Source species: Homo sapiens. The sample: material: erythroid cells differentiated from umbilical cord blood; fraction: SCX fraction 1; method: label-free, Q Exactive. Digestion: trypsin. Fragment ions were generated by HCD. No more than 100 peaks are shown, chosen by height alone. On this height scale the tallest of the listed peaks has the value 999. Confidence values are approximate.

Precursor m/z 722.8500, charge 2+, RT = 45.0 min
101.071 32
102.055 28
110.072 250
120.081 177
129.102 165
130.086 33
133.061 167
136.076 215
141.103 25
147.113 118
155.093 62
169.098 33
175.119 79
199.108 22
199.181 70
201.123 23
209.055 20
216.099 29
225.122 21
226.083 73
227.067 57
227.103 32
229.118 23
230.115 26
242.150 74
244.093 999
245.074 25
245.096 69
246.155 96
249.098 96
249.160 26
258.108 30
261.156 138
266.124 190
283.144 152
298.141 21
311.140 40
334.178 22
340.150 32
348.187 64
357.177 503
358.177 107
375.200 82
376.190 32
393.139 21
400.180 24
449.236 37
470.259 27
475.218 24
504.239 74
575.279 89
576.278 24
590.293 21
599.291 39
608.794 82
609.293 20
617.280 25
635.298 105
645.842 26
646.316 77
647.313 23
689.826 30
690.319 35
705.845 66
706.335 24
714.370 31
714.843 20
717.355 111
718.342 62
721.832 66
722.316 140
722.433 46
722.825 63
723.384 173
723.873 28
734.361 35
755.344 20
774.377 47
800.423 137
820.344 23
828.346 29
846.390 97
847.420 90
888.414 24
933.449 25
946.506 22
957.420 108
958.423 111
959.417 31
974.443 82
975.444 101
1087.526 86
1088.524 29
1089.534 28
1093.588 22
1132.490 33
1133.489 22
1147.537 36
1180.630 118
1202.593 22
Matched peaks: 147.113 y(1) | 261.156 y(2) | 375.200 y(3) | 504.239 y(4) | 575.279 y(5) | 646.316 y(6) | 717.355 y(7) | 846.390 y(8) | 975.444 y(9) | 244.093 b(2) | 357.177 b(3) | 470.259 b(4) | 129.102 y(1)-H2O | 130.086 y(1)-NH3 | 957.420 y(9)-H2O | 226.083 b(2)-H2O | 227.067 b(2)-NH3 | 340.150 b(3)-NH3 | 216.099 a(2) | 242.150 int. QL | 101.071 imm Q | 102.055 imm E | 245.096 b(2) 13C | 576.278 y(5) 13C | 647.313 y(6) 13C | 958.423 y(9)-H2O 13C
Top hit: DQLIQ[+0.9840]EAAAENNK, 0.60; alternatively DQLIQEAAAENNK at M+1, 0.40
Source protein: Golgin subfamily B member 1 (GOLGB1, Q14789); Position in protein: 2495-2507